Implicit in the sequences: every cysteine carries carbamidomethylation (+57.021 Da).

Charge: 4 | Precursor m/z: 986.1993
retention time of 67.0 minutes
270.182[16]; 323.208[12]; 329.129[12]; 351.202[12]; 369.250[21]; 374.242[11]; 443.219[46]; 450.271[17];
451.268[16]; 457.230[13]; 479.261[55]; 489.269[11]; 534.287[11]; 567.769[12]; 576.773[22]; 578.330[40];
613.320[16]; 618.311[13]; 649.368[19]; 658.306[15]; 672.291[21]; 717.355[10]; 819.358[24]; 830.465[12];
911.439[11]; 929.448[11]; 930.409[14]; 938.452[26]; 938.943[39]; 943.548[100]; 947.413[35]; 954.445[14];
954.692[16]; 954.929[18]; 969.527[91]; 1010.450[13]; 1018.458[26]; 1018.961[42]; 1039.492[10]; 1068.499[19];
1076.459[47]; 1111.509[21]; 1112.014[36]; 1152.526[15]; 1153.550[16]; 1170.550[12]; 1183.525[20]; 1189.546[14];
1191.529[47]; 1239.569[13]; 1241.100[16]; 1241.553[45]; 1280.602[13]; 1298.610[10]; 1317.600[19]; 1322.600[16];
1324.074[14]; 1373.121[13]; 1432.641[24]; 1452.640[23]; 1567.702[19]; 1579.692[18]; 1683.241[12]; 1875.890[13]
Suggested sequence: AGPPGVVACTEGTTYVCSVCPAKFDQIEQFNDHMR - 99%
Mods: only the fixed ones
Monoisotopic mass: 3940.7641 Da
Error: +1.0 ppm
Intensity explained: 51%
Bonds covered: 20 of 34
Organism: Homo sapiens
Peak annotations: internal-VVA = 270.18 | internal-CPA = 329.13 | internal-PPGV = 351.20 | y3+ = 443.22 | internal-PPGVV = 450.27 | a6+ = 451.27 | b6+ = 479.26 | b7+ = 578.33 | b8+ = 649.37 | y5+ = 672.29 | y6+ = 819.36 | y15-H2O++ = 929.45 | y15++ = 938.45 | y7+ = 947.41 | y16++ = 1018.46 | y16++ isotope = 1018.96 | b11+ = 1039.49 | y8+ = 1076.46 | y18++ = 1111.51 | y18++ isotope = 1112.01 | y9+ = 1189.55 | y19++ = 1191.53 | y32+++ = 1239.57 | b14-H2O+ = 1280.60 | b14+ = 1298.61 | y10+ = 1317.60 | y21++ = 1322.60 | y22++ = 1373.12 | y11+ = 1432.64 | y12+ = 1579.69 | y15+ = 1875.89

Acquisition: Sample source (organism): Homo sapiens. Sample details: strain: U2OS; treatment: hydroxyurea; time: 24 h; extract: His10-SUMO-2 conjugate purification (denaturing). Proteolytic enzyme: trypsin. Fragmented by HCD.